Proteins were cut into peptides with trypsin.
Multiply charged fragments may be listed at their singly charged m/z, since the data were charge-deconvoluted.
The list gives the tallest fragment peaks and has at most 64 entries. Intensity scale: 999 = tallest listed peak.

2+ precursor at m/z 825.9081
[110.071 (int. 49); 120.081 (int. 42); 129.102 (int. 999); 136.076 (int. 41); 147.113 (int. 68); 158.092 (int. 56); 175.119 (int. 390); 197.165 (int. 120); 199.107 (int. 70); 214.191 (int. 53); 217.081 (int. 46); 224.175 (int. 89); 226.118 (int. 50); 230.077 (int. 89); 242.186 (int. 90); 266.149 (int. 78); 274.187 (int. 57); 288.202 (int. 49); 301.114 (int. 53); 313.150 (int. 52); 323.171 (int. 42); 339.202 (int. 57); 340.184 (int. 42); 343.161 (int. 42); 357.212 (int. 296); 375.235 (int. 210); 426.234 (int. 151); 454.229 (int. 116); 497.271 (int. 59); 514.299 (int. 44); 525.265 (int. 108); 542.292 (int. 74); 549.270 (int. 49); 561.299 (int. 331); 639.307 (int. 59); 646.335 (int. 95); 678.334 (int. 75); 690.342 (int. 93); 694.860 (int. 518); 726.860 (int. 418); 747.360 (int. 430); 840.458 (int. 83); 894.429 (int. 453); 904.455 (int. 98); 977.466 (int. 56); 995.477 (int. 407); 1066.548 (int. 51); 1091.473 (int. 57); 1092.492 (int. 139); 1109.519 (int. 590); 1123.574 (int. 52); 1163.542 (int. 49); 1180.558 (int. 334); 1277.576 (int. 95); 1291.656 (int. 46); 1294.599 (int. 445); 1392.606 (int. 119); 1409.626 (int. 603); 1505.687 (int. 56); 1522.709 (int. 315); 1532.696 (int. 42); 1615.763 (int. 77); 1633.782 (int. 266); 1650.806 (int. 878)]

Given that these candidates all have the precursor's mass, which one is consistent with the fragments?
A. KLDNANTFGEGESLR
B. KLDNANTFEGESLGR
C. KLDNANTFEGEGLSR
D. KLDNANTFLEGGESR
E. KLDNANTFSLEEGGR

A - KLDNANTFGEGESLR. Matches among the b and y ions: 17 for A, 14 for B, 15 for C, 13 for D and 13 for E.

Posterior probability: 99%
Peak annotations:
1650.806: parent
1409.626: y13
1109.519: y10
894.429: y8
1294.599: y12
747.360: y7
995.477: y9
175.119: y1
1180.558: y11
561.299: y5
1522.709: y14
357.212: b3
375.235: y3
1092.492: y10-NH3
1392.606: y13-NH3
454.229: b4-NH3
525.265: b5-NH3
904.455: b8
1277.576: y12-NH3
690.342: y6
242.186: b2
224.175: b2-H2O
230.077: internal DN
542.292: b5
639.307: b6-NH3
339.202: b3-H2O
158.092: y1-NH3
977.466: y9-H2O
1505.687: y14-NH3
214.191: a2
301.114: internal DNA
288.202: y2
217.081: internal ES
514.299: a5
120.081: immonium F
340.184: b3-NH3
343.161: internal LDN